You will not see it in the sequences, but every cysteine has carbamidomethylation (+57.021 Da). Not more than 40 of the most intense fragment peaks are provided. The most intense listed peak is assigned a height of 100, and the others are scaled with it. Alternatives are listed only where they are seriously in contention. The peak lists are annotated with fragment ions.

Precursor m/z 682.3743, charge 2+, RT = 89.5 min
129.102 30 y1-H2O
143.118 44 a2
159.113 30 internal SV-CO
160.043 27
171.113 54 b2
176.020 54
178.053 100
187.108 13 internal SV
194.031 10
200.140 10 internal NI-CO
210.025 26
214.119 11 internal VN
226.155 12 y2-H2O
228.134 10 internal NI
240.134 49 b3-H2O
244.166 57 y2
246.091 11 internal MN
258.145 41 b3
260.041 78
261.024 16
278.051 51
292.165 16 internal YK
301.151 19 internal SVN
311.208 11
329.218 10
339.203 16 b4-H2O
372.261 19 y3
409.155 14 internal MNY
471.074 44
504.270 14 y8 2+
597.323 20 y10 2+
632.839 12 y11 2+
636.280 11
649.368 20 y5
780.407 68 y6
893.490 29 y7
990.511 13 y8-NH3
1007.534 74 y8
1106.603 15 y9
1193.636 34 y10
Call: VASVNIMNYKPK 0.99
Calculated mass: 1362.7330 Da; Backbone bonds with an ion: 9 of 11; Protein: Large ribosomal subunit protein uL23 (rplW, Q99S23); Observed mass: 1362.734 Da; Stretches of unproven order: N8-Y9, P11-K12

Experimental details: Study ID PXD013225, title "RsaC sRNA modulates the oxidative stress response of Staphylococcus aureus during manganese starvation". Organism: Staphylococcus aureus. Sample conditions: material: cytoplasmic proteins; method: label-free nanoLC-MS/MS. Peptides were produced with trypsin as the protease.